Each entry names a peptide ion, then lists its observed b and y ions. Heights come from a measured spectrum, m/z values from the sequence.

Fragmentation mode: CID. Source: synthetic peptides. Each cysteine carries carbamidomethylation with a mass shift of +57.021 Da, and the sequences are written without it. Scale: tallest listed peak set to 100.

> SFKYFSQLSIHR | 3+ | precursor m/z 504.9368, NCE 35
```
156.593	2 y(2)^2
175.119	12 y(1)
182.105	1 b(3)^2
213.135	4 y(3)^2
235.108	9 b(2)
256.651	12 y(4)^2
312.178	27 y(2)
313.193	18 y(5)^2
337.171	1 b(5)^2
363.203	6 b(3)
377.222	3 y(6)^2
380.687	8 b(6)^2
420.738	13 y(7)^2
425.262	38 y(3)
444.716	11 b(7)^2
494.272	17 y(8)^2
512.294	100 y(4)
526.266	9 b(4)
544.774	4 b(9)^2
575.804	25 y(9)^2
625.378	55 y(5)
639.851	89 y(10)^2
669.846	11 b(11)^2
673.334	12 b(5)
713.385	4 y(11)^2
753.437	4 y(6)
760.366	9 b(6)
840.469	3 y(7)
888.425	29 b(7)
987.537	1 y(8)
1001.509	3 b(8)
1088.541	2 b(9)
1150.600	1 y(9)
1201.625	1 b(10)
1338.684	1 b(11)
```

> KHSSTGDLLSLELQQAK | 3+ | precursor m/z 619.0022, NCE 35
```
218.150	5 y(2)
237.637	1 y(4)^2
266.161	1 b(2)
271.140	1 b(5)^2
294.179	1 y(5)^2
346.208	16 y(3)
353.193	1 b(3)
357.164	4 b(7)^2
358.701	2 y(6)^2
413.706	14 b(8)^2
415.243	7 y(7)^2
440.225	1 b(4)
458.759	20 y(8)^2
470.248	71 b(9)^2
474.267	47 y(4)
513.764	45 b(10)^2
515.301	8 y(9)^2
541.273	1 b(5)
570.306	86 b(11)^2
587.351	76 y(5)
598.294	1 b(6)
629.356	1 y(11)^2
634.828	85 b(12)^2
657.867	1 y(12)^2
691.370	100 b(13)^2
708.391	1 y(13)^2
713.321	5 b(7)
716.394	78 y(6)
755.399	64 b(14)^2
795.423	2 y(15)^2
819.428	45 b(15)^2
826.405	14 b(8)
829.478	28 y(7)
854.947	97 b(16)^2
863.952	10 y(16)^2
916.510	48 y(8)
939.489	22 b(9)
1026.521	7 b(10)
1029.594	3 y(9)
1139.605	4 b(11)
1142.678	1 y(10)
1268.648	1 b(12)
```

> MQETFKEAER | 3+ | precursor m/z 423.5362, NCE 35
```
175.119	4 y(1)
188.103	1 y(3)^2
252.624	1 y(4)^2
260.106	12 b(2)
304.162	1 y(2)
316.672	3 y(5)^2
375.199	6 y(3)
383.184	3 b(6)^2
389.149	4 b(3)
390.206	2 y(6)^2
440.730	12 y(7)^2
447.705	1 b(7)^2
483.223	1 b(8)^2
490.197	1 b(4)
504.241	10 y(4)
505.251	64 y(8)^2
547.745	1 b(9)^2
569.280	100 y(9)^2
632.336	2 y(5)
637.265	2 b(5)
765.360	1 b(6)
779.405	1 y(6)
880.452	1 y(7)
965.440	1 b(8)
```

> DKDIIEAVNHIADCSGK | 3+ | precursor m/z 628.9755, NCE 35
```
180.082	1 b(3)^2
204.134	1 y(2)
226.102	8 y(4)^2
244.129	4 b(2)
283.616	1 y(5)^2
291.166	1 y(3)
293.166	1 b(5)^2
319.134	1 y(6)^2
359.156	7 b(3)
393.206	1 b(7)^2
442.740	1 b(8)^2
444.206	9 y(8)^2
451.197	14 y(4)
472.240	8 b(4)
499.761	2 b(9)^2
501.227	9 y(9)^2
566.224	8 y(5)
568.291	18 b(10)^2
585.324	21 b(5)
586.280	21 y(11)^2
624.833	1 b(11)^2
637.261	19 y(6)
650.801	42 y(12)^2
660.351	4 b(12)^2
707.343	48 y(13)^2
714.367	4 b(6)
717.865	16 b(13)^2
750.345	13 y(7)
785.404	4 b(7)
797.880	2 b(14)^2
821.399	100 y(15)^2
841.396	4 b(15)^2
869.907	4 b(16)^2
884.472	5 b(8)
887.404	5 y(8)
998.515	3 b(9)
1001.447	4 y(9)
1100.515	2 y(10)
1135.574	1 b(10)
1171.552	1 y(11)
1300.595	1 y(12)
1434.722	1 b(13)
```

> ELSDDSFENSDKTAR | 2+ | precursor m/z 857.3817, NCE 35
```
243.134	1 b(2)
246.156	3 y(2)
330.166	3 b(3)
347.204	14 y(3)
396.204	1 y(7)^2
445.193	1 b(4)
460.725	4 y(8)^2
475.299	59 y(4)
534.259	7 y(9)^2
560.220	10 b(5)
577.775	60 y(10)^2
590.326	14 y(5)
635.289	71 y(11)^2
647.252	5 b(6)
677.358	25 y(6)
684.284	5 b(12)^2
692.802	19 y(12)^2
736.318	100 y(13)^2
791.401	76 y(7)
792.860	47 y(14)^2
794.320	8 b(7)
920.443	53 y(8)
923.363	10 b(8)
1037.406	5 b(9)
1067.512	38 y(9)
1124.438	2 b(10)
1154.544	82 y(10)
1239.465	20 b(11)
1269.571	25 y(11)
1367.560	8 b(12)
1384.598	9 y(12)
1468.607	4 b(13)
1471.630	14 y(13)
1539.645	5 b(14)
1584.714	1 y(14)
```

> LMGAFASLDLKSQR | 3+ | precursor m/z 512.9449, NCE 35
```
152.092	1 y(2)^2
175.119	1 y(1)
245.132	6 b(2)
302.153	1 b(3)
303.178	1 y(2)
316.198	2 y(5)^2
373.190	2 b(4)
390.210	1 y(3)
430.253	1 y(7)^2
473.769	1 y(8)^2
509.288	1 y(9)^2
518.305	1 y(4)
520.259	1 b(5)
582.822	10 y(10)^2
591.296	1 b(6)
618.341	3 y(11)^2
631.389	1 y(5)
646.852	100 y(12)^2
678.328	1 b(7)
681.858	1 b(13)^2
712.372	10 y(13)^2
746.416	1 y(6)
859.500	1 y(7)
906.439	1 b(9)
946.532	1 y(8)
1019.523	1 b(10)
```

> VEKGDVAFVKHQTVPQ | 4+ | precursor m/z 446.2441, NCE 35
```
147.076	4 y(1)
179.110	1 b(3)^2
229.118	4 b(2)
244.129	28 y(2)
312.847	1 y(8)^3
343.198	1 y(3)
355.185	1 y(6)^2
357.213	1 b(3)
358.538	1 b(10)^3
385.549	4 y(10)^3
414.235	11 b(4)
419.233	3 y(7)^2
423.721	2 b(8)^2
444.245	1 y(4)
446.910	1 b(12)^3
456.914	3 y(12)^3
468.767	4 y(8)^2
513.616	100 b(14)^3
518.619	8 y(14)^3
529.262	6 b(5)
537.303	17 b(10)^2
542.301	24 y(9)^2
572.304	1 y(5)
577.819	9 y(10)^2
605.833	2 b(11)^2
627.354	2 y(11)^2
628.330	8 b(6)
669.862	2 b(12)^2
684.867	1 y(12)^2
699.367	9 b(7)
709.363	1 y(6)
720.386	9 b(13)^2
769.920	19 b(14)^2
777.425	1 y(14)^2
818.446	1 b(15)^2
837.458	1 y(7)
846.436	5 b(8)
936.526	1 y(8)
945.504	1 b(9)
1073.599	1 b(10)
1083.595	1 y(9)
1210.658	1 b(11)
```

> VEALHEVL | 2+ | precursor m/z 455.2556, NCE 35
```
132.102	9 y(1)
229.118	49 b(2)
231.170	3 y(2)
249.140	1 y(4)^2
275.653	1 b(5)^2
300.155	7 b(3)
305.682	1 y(5)^2
340.174	13 b(6)^2
341.200	1 y(6)^2
360.213	2 y(3)
389.708	75 b(7)^2
405.721	3 y(7)^2
413.239	4 b(4)
497.272	8 y(4)
550.298	19 b(5)
610.356	9 y(5)
679.341	16 b(6)
681.393	100 y(6)
778.409	100 b(7)
810.436	11 y(7)
```

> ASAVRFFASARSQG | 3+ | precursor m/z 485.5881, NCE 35
```
159.076	7 b(2)
204.098	2 y(2)
224.119	1 y(4)^2
230.114	2 b(3)
243.145	2 b(5)^2
291.130	2 y(3)
303.154	13 y(6)^2
316.679	2 b(6)^2
329.182	4 b(4)
338.672	8 y(7)^2
390.214	21 b(7)^2
412.206	18 y(8)^2
425.732	30 b(8)^2
447.231	32 y(4)
469.248	8 b(9)^2
485.741	1 y(9)^2
504.767	4 b(10)^2
518.268	11 y(5)
563.791	10 y(10)^2
582.817	11 b(11)^2
605.300	35 y(6)
613.325	28 y(11)^2
632.352	4 b(6)
648.844	100 y(12)^2
676.337	20 y(7)
690.363	17 b(13)^2
692.360	15 y(13)^2
779.420	6 b(7)
823.406	2 y(8)
850.457	5 b(8)
937.489	1 b(9)
970.474	1 y(9)
```

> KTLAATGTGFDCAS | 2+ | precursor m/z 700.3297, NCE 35
```
230.150	1 b(2)
322.192	1 b(7)^2
337.118	6 y(3)
343.234	2 b(3)
401.227	1 b(9)^2
414.271	5 b(4)
452.145	2 y(4)
474.761	1 b(10)^2
485.308	13 b(5)
532.275	3 b(11)^2
586.356	10 b(6)
599.213	5 y(5)
612.290	6 b(12)^2
643.377	4 b(7)
647.808	100 b(13)^2
656.234	8 y(6)
744.425	6 b(8)
757.282	2 y(7)
801.446	4 b(9)
814.304	9 y(8)
915.351	14 y(9)
948.515	7 b(10)
986.388	6 y(10)
1057.426	4 y(11)
1063.542	6 b(11)
1170.510	1 y(12)
1223.573	3 b(12)
1271.557	2 y(13)
1294.610	1 b(13)
```

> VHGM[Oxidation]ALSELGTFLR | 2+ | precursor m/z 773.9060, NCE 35
```
237.135	16 b(2)
288.203	5 y(2)
294.156	6 b(3)
356.676	3 b(7)^2
418.237	3 y(7)^2
421.197	3 b(8)^2
435.271	5 y(3)
441.191	9 b(4)
477.739	3 b(9)^2
506.250	4 b(10)^2
512.229	11 b(5)
518.295	3 y(9)^2
536.319	12 y(4)
556.774	1 b(11)^2
593.341	18 y(5)
625.313	26 b(6)
627.332	5 y(11)^2
630.308	14 b(12)^2
655.842	15 y(12)^2
686.850	24 b(13)^2
706.425	37 y(6)
712.345	17 b(7)
724.372	65 y(13)^2
835.467	27 y(7)
841.387	29 b(8)
922.499	49 y(8)
954.471	15 b(9)
1011.493	24 b(10)
1035.583	21 y(9)
1106.620	28 y(10)
1112.541	6 b(11)
1253.656	9 y(11)
1259.609	6 b(12)
1310.677	100 y(12)
1372.693	6 b(13)
```

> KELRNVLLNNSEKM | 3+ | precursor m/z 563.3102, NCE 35
```
186.118	1 b(3)^2
204.102	1 y(3)^2
258.145	2 b(2)
264.169	1 b(4)^2
278.153	9 y(2)
321.190	2 b(5)^2
370.724	6 b(6)^2
371.229	4 b(3)
407.196	3 y(3)
427.266	24 b(7)^2
474.745	3 y(8)^2
483.808	18 b(8)^2
494.228	8 y(4)
524.279	3 y(9)^2
527.330	5 b(4)
540.830	13 b(9)^2
581.300	2 y(10)^2
597.851	7 b(10)^2
608.271	11 y(5)
641.367	13 b(11)^2
641.373	13 b(5)
659.351	4 y(11)^2
705.889	72 b(12)^2
715.893	32 y(12)^2
722.314	31 y(6)
740.441	6 b(6)
769.936	63 b(13)^2
780.414	100 y(13)^2
835.398	27 y(7)
853.525	8 b(7)
948.482	5 y(8)
966.609	5 b(8)
1047.550	1 y(9)
1080.652	1 b(9)
1161.593	1 y(10)
1194.695	1 b(10)
1281.727	1 b(11)
1410.770	1 b(12)
```

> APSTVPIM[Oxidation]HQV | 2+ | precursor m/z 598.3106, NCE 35
```
169.097	1 b(2)
246.145	1 y(2)
256.129	1 b(3)
322.165	1 y(5)^2
357.177	3 b(4)
370.692	3 y(6)^2
383.204	3 y(3)
420.226	12 y(7)^2
456.245	30 b(5)
475.742	1 b(9)^2
514.266	2 y(9)^2
530.239	3 y(4)
539.771	17 b(10)^2
553.298	2 b(6)
562.792	9 y(10)^2
643.323	1 y(5)
666.382	1 b(7)
740.376	100 y(6)
813.417	1 b(8)
839.444	5 y(7)
940.492	3 y(8)
950.476	3 b(9)
1027.524	3 y(9)
1124.577	1 y(10)
```

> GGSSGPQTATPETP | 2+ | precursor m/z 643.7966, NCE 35
```
202.082	1 b(3)
217.118	7 y(2)
289.114	1 b(4)
346.136	6 b(5)
346.161	6 y(3)
443.188	87 b(6)
443.214	87 y(4)
544.261	54 y(5)
571.247	16 b(7)
615.298	10 y(6)
672.295	7 b(8)
716.346	19 y(7)
743.332	48 b(9)
844.380	100 b(10)
844.405	100 y(8)
941.432	5 b(11)
941.457	5 y(9)
998.479	4 y(10)
1070.475	24 b(12)
1085.511	2 y(11)
1171.523	66 b(13)
1172.543	17 y(12)
```